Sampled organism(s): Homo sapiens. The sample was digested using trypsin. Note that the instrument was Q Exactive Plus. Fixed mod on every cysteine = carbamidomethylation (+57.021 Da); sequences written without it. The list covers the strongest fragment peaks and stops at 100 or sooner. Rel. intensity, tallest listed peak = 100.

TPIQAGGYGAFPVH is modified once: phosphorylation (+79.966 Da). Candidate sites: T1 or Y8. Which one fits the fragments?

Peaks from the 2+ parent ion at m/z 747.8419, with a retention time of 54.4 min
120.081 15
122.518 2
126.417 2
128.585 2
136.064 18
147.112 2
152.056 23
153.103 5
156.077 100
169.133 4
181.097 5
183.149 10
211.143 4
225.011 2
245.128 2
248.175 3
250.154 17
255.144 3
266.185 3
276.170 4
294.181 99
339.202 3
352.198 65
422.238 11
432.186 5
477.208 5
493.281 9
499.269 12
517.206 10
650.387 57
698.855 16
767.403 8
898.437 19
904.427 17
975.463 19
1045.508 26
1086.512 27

It sits on T1: T[+79.9663]PIQAGGYGAFPVH. On the basis of y9 at 904.427 and y10 at 975.463, the site that fits is T1, not Y8.

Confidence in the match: confident
Ion assignments: 156.077: y1, 255.144: y2, 352.198: y3, 499.269: y4, 904.427: y9, 975.463: y10, 1086.512: y11-NH3, 181.097: b2-H3PO4, 294.181: b3-H3PO4, 422.238: b4-H3PO4, 493.281: b5-H3PO4, 898.437: b10-H3PO4, 1045.508: b11-H3PO4, 698.855: precursor-H3PO4²⁺, 183.149: PI-CO internal, 211.143: PI internal, 245.128: FP internal, 339.202: PIQ internal, 120.081: immonium F